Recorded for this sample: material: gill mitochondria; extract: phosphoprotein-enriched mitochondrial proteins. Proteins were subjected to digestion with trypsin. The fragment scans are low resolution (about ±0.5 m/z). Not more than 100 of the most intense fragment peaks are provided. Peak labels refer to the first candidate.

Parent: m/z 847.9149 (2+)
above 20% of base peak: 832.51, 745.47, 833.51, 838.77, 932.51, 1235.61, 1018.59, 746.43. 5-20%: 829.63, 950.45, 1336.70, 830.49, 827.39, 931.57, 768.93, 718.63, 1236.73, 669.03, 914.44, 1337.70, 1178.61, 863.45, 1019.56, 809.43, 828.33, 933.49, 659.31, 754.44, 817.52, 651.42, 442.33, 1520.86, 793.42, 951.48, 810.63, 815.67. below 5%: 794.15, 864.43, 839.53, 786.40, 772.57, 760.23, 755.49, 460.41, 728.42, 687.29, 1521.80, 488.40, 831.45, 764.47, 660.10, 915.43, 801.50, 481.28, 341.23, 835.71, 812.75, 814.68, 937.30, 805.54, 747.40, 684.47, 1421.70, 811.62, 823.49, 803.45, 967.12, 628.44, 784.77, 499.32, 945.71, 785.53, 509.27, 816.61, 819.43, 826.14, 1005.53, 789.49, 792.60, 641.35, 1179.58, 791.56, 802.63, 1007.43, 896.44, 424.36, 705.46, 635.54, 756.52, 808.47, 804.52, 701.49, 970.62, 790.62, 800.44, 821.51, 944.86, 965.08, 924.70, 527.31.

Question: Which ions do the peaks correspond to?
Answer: 488.40 -> y4, 745.47 -> y6 +PC[+57.0215], 832.51 -> y7 +S, 931.57 -> y8 +V, 1018.59 -> y9 +S, 1178.61 -> y10 +C[+57.0215], 1235.61 -> y11 +G, 1336.70 -> y12 +T, 669.03 -> y12++, 718.63 -> y13++ +V, 768.93 -> y14++ +T, 460.41 -> b5, 764.47 -> b8 +GC[+57.0215]S, 863.45 -> b9 +V, 950.45 -> b10 +S, 1421.70 -> b14, 1520.86 -> b15 +V, 728.42 -> y6-NH3, 914.44 -> y8-NH3, 341.23 -> b4-H2O, 442.33 -> b5-H2O, 499.32 -> b6-H2O, 659.31 -> b7-H2O, 932.51 -> b10-H2O, 838.77 -> p-H2O++, 746.43 -> y6 iso1, 833.51 -> y7 iso1, 864.43 -> b9 iso1, 915.43 -> y8-NH3 iso1, 933.49 -> b10-H2O iso1, 951.48 -> b10 iso1, 1236.73 -> y11 iso1, 1337.70 -> y12 iso1, 1521.80 -> b15 iso1

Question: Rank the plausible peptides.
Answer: SATVTGC[+57.0215]SVSPC[+57.0215]TLVR
How sure: 0.99
Also possible: n/a

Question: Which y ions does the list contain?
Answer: y4, y6, y7, y8, y9, y10, y11, y12, y13 and y14.

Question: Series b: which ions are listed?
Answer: b5, b8, b9, b10, b14 and b15.

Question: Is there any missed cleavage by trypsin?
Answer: None present.